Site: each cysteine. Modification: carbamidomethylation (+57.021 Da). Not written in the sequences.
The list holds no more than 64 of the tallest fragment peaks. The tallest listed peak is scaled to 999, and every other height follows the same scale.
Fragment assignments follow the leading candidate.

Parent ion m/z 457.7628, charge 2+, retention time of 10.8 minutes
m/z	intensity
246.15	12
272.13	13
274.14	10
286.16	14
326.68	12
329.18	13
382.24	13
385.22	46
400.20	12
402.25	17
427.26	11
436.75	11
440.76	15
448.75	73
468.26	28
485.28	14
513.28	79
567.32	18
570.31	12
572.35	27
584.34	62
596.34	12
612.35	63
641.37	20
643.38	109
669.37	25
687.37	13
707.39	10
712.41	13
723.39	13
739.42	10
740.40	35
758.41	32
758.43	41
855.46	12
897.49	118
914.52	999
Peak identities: 246.15 = y2, 272.13 = b2, 286.16 = y3-NH3, 326.68 = b7-NH3 2+, 385.22 = y4-NH3, 400.20 = b4, 402.25 = y4, 448.75 = precursor-H2O 2+, 485.28 = a5, 513.28 = b5, 572.35 = y6, 612.35 = b6, 641.37 = a7, 643.38 = y7, 669.37 = b7, 712.41 = a8, 740.40 = b8, 758.41 = y8, 914.52 = precursor
Shortlist:
* RDAGLVGAR	0.99
Calculated mass: 913.5094 Da
Mass error: +1.8 ppm
Explained intensity: 79%
Cleavages seen: 8 of 8
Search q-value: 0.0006

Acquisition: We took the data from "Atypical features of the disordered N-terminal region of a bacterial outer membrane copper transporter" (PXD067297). The sample was prepared from Caulobacter vibrioides NA1000. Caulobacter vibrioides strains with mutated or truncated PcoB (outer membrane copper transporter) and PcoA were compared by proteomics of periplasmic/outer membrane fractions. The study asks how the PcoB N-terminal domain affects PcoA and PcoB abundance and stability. Conditions of this sample: strain: NA1000; medium: PYE. Digestion was done with trypsin. Instrument used: timsTOF Pro.